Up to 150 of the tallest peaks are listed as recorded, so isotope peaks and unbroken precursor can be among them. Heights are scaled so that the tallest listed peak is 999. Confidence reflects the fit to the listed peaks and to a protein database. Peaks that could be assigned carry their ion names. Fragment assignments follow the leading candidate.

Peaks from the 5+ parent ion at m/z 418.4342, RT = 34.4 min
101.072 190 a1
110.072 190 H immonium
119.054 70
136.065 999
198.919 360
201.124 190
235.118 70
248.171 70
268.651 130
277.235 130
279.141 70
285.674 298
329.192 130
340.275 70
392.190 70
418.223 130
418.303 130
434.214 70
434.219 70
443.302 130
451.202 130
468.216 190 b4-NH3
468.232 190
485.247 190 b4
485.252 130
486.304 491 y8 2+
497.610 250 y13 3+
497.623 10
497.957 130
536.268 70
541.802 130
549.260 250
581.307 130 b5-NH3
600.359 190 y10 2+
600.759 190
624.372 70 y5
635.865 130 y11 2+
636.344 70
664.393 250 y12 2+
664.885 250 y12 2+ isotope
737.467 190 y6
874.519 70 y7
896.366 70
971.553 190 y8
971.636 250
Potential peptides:
  QKNNIYGADIPHLQLHVK (prob. 0.99)
Mods: none
Elemental formula: C94H150N28O26
Calculated monoisotopic mass: 2087.1276 Da
Share of listed intensity explained: 38%
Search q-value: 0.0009
Precursor neutral mass: 2087.135 Da
Residues the ladder does not order: Q1-N4, D9-I10, Q14-K18

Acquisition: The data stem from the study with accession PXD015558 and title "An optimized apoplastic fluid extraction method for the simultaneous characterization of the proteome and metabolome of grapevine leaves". The specimen is from Vitis vinifera. The study optimises a vacuum-infiltration-centrifugation method to extract apoplastic fluid from grapevine leaves for simultaneous proteome and metabolome profiling. Two cultivars, Trincadeira and Regent, were sampled from clonal plants. Proteins were fractionated by 1D gel and digested in-gel. The sample: material: leaf apoplastic fluid; extract: apoplastic proteins, methanol/ammonium acetate precipitated, in-gel trypsin digest. The proteins underwent trypsin digestion. Spectra were acquired on TripleTOF 6600.